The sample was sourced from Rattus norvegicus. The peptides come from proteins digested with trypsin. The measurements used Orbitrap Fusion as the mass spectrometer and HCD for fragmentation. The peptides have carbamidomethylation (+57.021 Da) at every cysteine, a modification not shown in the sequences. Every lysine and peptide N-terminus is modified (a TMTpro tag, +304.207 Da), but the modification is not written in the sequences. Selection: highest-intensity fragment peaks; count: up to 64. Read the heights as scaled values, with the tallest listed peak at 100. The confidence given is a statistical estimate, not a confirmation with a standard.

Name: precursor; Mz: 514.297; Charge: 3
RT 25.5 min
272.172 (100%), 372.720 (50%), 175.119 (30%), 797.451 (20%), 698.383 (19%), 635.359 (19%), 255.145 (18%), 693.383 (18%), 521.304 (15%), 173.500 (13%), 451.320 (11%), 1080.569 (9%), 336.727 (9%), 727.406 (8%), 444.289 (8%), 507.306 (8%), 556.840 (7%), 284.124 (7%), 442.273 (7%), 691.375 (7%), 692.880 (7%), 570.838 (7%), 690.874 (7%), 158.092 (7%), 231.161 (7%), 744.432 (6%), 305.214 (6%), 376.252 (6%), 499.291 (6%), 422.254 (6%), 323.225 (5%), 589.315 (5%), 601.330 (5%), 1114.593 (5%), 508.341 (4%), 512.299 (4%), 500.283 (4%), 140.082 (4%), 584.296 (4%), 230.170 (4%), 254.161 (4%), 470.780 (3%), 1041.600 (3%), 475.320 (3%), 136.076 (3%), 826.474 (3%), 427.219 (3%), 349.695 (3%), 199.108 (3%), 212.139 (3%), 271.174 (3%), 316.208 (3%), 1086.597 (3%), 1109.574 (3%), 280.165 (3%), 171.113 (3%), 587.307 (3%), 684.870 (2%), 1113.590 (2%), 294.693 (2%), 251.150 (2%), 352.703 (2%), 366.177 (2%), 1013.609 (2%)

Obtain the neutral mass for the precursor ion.
Neutral mass: 1539.869 Da; formula: (m/z − 1.00728) × 3.

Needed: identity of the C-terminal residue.
Arginine [R].

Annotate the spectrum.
{"y2": 272.172, "b4²⁺": 372.720, "y1": 175.119, "y7": 797.451, "y6": 698.383, "b9²⁺": 635.359, "y2-NH3": 255.145, "b7²⁺": 521.304, "y10": 1080.569, "b4-NH3": 727.406, "internal PAD": 284.124, "b8²⁺": 570.838, "y1-NH3": 158.092, "b1²⁺": 231.161, "b4": 744.432, "whole tag": 305.214, "b5²⁺": 422.254, "y5": 601.330, "b7-H2O²⁺": 512.299, "y4": 500.283, "y2-H2O": 254.161, "b6²⁺": 470.780, "b7": 1041.600, "b5-NH3": 826.474, "internal PTVE": 427.219, "y6²⁺": 349.695, "internal PT": 199.108, "b2-NH3²⁺": 271.174, "internal PT-CO": 171.113, "a7": 1013.609}

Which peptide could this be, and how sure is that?
RPADVPTVEPR (99%)

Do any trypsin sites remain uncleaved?
No.